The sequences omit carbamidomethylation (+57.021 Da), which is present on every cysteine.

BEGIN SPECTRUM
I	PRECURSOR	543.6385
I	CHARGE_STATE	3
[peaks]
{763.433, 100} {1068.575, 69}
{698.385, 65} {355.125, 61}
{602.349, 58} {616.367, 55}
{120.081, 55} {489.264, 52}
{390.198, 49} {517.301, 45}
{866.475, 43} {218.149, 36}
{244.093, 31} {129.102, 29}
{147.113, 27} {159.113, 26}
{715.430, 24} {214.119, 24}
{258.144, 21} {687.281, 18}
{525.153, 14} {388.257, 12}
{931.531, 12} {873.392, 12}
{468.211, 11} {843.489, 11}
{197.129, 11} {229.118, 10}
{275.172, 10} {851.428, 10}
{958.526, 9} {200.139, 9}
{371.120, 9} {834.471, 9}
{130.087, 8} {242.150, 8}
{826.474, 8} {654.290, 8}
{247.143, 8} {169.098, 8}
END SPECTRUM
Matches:
- VNLKQDPAFVEIQK - very high
PTMs: none
Elemental formula: C74H121N19O22
Calculated monoisotopic mass: 1627.8934 Da
Share of listed intensity explained: 53%
Backbone bonds with an ion: 9 of 13
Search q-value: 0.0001
Neutral mass: 1627.894 Da
Explained peaks: 147.113 [y1]; 275.172 [y2]; 388.257 [y3]; 517.301 [y4]; 616.367 [y5]; 763.433 [y6]; 834.471 [y7]; 931.531 [y8]; 214.119 [b2]; 698.385 [b6]; 866.475 [b8]; 129.102 [y1-H2O]; 130.087 [y1-NH3]; 258.144 [y2-NH3]; 169.098 [PA internal]; 229.118 [VE internal]; 242.150 [IQ internal]; 244.093 [QD internal]; 247.143 [FV internal]; 120.081 [immonium F]

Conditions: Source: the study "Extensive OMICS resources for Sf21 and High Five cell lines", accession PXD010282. Species listed for the study: Spodoptera frugiperda and Trichoplusia ni. The peptides result from digestion with trypsin. These are deconvoluted peaks, so an ion of higher charge, the precursor included, can appear at its 1+ m/z.